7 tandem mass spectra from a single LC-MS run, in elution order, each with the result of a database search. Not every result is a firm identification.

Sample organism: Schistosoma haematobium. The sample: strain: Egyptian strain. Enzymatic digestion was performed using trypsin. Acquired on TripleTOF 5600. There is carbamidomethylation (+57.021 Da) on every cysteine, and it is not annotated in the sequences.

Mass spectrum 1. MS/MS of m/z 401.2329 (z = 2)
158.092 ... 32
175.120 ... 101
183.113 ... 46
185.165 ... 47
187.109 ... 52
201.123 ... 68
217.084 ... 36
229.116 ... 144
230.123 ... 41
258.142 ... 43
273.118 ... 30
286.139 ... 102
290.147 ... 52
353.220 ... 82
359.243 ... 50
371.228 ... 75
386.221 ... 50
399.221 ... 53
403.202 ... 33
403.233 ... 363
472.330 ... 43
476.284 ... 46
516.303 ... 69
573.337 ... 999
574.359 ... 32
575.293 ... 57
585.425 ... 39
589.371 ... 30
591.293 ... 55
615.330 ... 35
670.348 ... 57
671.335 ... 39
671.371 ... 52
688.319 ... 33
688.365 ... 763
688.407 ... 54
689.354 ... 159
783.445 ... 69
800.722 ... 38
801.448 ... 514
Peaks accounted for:
- y5, 573.337
- y6, 688.365
- precursor, 801.448
- y3, 403.233
- b2, 229.116
- b3, 286.139
- y1, 175.120
- a4, 371.228
- a2, 201.123
- y6-H2O, 670.348
- b4, 399.221
- y2, 290.147
- a3, 258.142
- y6-NH3, 671.335
- y1-NH3, 158.092
- y2-NH3, 273.118
Leading candidate: IDGILDR (0.90)
PTMs: none
Molecular formula: C34H60N10O12
Mass error: +15.0 ppm
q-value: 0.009

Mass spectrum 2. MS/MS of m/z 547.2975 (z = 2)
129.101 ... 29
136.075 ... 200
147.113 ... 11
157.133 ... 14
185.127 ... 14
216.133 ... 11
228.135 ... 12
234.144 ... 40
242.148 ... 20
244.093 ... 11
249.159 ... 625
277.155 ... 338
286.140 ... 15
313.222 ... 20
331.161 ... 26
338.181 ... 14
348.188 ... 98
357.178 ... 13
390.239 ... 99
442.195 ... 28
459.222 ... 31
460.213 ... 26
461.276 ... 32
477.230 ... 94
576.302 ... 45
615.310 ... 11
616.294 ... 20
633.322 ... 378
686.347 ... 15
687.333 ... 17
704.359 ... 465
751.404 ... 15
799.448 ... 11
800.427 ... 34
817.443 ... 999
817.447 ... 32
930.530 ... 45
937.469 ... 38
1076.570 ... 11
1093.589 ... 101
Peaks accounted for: none
Leading candidate: unidentified

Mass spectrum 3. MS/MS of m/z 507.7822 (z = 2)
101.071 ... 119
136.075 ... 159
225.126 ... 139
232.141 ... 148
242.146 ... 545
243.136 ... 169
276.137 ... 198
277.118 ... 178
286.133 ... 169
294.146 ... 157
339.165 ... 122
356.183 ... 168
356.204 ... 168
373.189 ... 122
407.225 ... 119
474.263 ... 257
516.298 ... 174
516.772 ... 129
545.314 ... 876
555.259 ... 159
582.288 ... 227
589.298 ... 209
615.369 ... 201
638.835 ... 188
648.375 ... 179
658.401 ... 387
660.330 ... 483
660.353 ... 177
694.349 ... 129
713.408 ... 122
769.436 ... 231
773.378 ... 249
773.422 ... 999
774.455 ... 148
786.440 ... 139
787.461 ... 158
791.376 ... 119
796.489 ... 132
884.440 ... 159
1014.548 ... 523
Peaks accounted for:
- y7, 773.422
- b2, 242.146
- y6, 660.330
- y4, 474.263
- y5, 589.298
- y8-NH3, 884.440
- y2, 232.141
- b2-NH3, 225.126
- Imm-Q, 101.071
Leading candidate: LQIADLEGR (0.90)
PTMs: none
Molecular formula: C43H75N13O15
Mass error: -0.7 ppm
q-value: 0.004

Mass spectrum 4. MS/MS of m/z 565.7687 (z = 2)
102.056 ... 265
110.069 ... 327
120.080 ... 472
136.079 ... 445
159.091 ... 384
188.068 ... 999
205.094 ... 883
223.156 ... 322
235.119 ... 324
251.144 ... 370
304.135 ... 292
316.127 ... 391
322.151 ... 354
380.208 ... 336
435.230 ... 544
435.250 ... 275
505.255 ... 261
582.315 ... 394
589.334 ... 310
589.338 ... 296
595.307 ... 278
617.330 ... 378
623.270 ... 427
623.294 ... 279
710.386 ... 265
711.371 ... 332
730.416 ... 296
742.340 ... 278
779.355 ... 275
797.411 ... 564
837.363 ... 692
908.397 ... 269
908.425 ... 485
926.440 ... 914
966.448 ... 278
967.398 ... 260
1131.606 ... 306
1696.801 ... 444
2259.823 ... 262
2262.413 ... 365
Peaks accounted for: none
Leading candidate: none found

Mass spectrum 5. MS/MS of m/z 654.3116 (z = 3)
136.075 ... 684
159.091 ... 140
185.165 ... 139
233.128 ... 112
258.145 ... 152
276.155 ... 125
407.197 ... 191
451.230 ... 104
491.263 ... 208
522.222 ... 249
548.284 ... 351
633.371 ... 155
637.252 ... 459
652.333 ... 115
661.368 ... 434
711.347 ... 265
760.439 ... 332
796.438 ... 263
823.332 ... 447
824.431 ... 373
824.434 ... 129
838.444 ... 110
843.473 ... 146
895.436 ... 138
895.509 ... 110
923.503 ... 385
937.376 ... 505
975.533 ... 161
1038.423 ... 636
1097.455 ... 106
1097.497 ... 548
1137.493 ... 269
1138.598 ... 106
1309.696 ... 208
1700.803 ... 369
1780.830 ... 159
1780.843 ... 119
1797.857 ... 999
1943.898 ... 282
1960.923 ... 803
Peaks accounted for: none
Leading candidate: no confident match

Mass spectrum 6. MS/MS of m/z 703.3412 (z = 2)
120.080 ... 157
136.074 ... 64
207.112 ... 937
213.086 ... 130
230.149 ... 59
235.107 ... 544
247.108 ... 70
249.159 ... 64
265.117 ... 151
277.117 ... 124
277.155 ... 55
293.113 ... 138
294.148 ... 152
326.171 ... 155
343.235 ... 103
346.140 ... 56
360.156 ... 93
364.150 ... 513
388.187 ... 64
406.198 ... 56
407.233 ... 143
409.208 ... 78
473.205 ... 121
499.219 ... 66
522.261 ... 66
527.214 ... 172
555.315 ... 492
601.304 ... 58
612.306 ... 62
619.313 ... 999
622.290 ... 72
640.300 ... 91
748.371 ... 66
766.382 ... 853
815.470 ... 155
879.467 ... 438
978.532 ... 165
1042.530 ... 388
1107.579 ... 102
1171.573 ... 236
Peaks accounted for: none
Leading candidate: unassigned

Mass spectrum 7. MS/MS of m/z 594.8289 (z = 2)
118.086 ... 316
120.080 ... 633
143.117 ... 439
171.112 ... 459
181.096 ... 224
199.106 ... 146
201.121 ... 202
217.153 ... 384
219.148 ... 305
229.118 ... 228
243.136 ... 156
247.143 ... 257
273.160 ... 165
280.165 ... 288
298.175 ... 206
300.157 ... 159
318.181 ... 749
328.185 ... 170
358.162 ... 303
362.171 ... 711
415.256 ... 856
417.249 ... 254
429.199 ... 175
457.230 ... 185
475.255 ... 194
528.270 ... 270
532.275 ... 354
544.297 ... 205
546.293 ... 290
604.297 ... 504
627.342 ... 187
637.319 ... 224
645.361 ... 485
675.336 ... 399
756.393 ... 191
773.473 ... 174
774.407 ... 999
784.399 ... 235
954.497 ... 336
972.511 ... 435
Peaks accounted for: none
Leading candidate: no confident match